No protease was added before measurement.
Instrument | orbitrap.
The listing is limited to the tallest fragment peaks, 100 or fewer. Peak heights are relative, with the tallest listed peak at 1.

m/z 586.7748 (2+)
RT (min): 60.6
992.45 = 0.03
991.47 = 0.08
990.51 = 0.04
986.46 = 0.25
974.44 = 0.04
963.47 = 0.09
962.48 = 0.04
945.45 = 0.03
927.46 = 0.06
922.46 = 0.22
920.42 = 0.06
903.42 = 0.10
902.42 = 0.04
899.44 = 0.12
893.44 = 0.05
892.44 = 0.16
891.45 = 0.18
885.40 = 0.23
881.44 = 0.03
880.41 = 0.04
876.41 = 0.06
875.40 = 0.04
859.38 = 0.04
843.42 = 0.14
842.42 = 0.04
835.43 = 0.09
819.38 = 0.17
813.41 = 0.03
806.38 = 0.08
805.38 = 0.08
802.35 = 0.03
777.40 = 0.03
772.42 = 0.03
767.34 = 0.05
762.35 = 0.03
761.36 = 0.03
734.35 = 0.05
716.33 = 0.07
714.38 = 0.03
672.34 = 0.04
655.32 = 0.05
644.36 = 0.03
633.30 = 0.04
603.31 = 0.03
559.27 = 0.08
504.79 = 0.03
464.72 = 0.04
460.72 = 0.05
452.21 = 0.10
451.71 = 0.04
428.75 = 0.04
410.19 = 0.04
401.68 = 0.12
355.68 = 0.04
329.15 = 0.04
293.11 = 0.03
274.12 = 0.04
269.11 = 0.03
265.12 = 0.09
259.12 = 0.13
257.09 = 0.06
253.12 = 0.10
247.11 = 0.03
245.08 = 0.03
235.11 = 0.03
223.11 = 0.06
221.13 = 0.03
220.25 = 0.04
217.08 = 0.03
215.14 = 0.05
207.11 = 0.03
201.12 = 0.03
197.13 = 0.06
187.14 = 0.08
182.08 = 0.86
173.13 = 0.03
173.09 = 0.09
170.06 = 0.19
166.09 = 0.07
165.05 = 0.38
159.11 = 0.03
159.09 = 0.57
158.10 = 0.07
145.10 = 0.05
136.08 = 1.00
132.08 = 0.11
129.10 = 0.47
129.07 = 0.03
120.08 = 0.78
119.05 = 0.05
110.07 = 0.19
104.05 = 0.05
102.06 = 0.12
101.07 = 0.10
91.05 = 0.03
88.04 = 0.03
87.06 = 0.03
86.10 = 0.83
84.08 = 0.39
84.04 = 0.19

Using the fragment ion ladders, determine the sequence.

Given a precursor m/z of 586.7748 and a charge of 2+, the neutral mass equals 1171.535 Da.

The y-ion series, read from the C-terminus, with a start of 19.018 (water plus a proton):
y1 182.08: +163.06 = Y
y2 253.12: +71.04 = A
y? 899.44: +646.32 = an open gap
y? 986.46: +87.02 = S
MH+ exceeds the last y ion by 186.08, corresponding to W

The b-ion series, read from the N-terminus, with a start of 1.007 (one proton):
b2 274.12: +273.11 = a mass that would fit S + W
b4 559.27: +285.15 = a mass that would fit E + R, or V + W
b5 672.34: +113.07 = L/I
b6 819.38: +147.04 = M(+15.99)
b7 920.42: +101.04 = T
b8 991.47: +71.05 = A
Between the last b ion and the whole peptide (MH+ - H2O): 163.06 = Y

Sequence with mass gaps: WS<gap 285.15>LM(+15.99)TAY. I and L are not distinguished.

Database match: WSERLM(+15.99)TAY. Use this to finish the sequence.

The gap of 285.15 is ER, calculated 285.144.
Calculated mass 1171.533 Da; observed 1171.535 Da.

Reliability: 99%
What each peak is:
y(1)	182.08
y(2)	253.12
y(7)	899.44
y(8)	986.46
b(2)	274.12
b(4)	559.27
b(5)	672.34
b(6)	819.38
b(6)^2+	410.19
b(7)	920.42
b(7)^2+	460.72
b(8)	991.47
y(2)-18	235.11
y(7)-64	835.43
y(8)-64	922.46
b(5)-17	655.32
b(6)-17	802.35
b(6)-17^2+	401.68
b(7)-18	902.42
b(7)-17	903.42
b(7)-18^2+	451.71
b(7)-17^2+	452.21
b(8)-17	974.44
a(8)	963.47
TA-28 internal	145.10
TA internal	173.09
SE internal	217.08
immonium E-18	84.04
immonium L/I	86.10
immonium E	102.06
immonium M	104.05
immonium Y	136.08
immonium W	159.09